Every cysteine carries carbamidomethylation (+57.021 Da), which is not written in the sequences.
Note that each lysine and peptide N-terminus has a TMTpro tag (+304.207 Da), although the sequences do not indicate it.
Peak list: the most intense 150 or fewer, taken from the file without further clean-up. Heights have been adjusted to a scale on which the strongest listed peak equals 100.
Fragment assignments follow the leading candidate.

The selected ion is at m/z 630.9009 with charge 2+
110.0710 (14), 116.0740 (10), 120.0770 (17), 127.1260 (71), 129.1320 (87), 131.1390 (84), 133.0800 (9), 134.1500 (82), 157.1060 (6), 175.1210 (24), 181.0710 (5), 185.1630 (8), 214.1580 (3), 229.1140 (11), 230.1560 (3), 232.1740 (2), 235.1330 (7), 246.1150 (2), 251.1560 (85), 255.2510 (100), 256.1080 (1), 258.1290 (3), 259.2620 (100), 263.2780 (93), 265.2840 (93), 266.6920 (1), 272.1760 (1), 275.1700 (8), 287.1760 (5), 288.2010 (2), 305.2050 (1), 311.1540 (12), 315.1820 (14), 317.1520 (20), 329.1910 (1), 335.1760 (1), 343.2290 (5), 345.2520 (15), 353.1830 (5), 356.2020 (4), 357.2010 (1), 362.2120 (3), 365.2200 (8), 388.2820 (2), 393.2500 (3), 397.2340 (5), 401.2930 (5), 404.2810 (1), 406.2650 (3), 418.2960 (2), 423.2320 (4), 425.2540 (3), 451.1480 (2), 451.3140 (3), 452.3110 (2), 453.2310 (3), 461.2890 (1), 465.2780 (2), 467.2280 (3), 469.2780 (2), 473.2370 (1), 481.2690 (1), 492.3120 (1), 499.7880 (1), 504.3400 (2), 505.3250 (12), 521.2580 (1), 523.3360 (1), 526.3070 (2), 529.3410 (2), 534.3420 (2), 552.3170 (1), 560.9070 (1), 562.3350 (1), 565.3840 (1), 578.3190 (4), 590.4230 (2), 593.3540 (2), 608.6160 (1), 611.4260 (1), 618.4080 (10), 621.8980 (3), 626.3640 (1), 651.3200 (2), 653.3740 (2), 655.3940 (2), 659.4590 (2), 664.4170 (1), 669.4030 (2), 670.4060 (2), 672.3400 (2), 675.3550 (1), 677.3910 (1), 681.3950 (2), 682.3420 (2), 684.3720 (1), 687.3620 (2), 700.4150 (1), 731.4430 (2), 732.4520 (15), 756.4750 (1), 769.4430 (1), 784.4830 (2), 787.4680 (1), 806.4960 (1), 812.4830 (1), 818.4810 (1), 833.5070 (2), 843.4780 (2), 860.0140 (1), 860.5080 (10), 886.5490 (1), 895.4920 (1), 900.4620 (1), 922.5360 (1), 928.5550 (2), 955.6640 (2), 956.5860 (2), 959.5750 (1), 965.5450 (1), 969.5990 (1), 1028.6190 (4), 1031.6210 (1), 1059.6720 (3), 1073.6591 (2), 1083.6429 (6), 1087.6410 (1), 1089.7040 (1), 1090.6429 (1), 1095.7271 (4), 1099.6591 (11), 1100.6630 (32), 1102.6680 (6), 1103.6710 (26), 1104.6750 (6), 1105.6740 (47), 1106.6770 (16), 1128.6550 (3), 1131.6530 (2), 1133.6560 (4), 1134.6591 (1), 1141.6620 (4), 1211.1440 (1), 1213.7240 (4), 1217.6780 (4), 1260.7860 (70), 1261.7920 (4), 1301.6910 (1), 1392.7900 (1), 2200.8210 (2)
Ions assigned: 175.12 y1 +R; 288.20 y2 +L; 401.29 y3 +I; 529.34 y4 +Q; 756.48 y6 +LN; 406.27 b1 +T; 505.33 b2 +V; 618.41 b3 +L; 732.45 b4 +N; 860.51 b5 +Q; 157.11 y1-H2O; 626.36 y5-NH3; 843.48 b5-NH3; 956.59 b6-NH3; 590.42 a3; 621.90 precursor-H2O²⁺; 1260.79 precursor; 127.13 tag reporter; 129.13 tag reporter; 131.14 tag reporter; 134.15 tag reporter; 1261.79 precursor M+1
Possible identities: {"TVLNQILR": 0.90}
Modifications: only the fixed ones; Precursor error: -1.1 ppm; Matched intensity: 34%; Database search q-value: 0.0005; Measured neutral mass: 1259.787 Da

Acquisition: The sample comes from Cricetulus griseus. Recorded for this sample: run type: fraction series; strain: CHO-K1 GS; material: cells; extract: tryptic peptides, high pH reversed-phase fraction; fraction: fraction 4. The protein sample was treated with trypsin for digestion. The instrument was timsTOF Pro.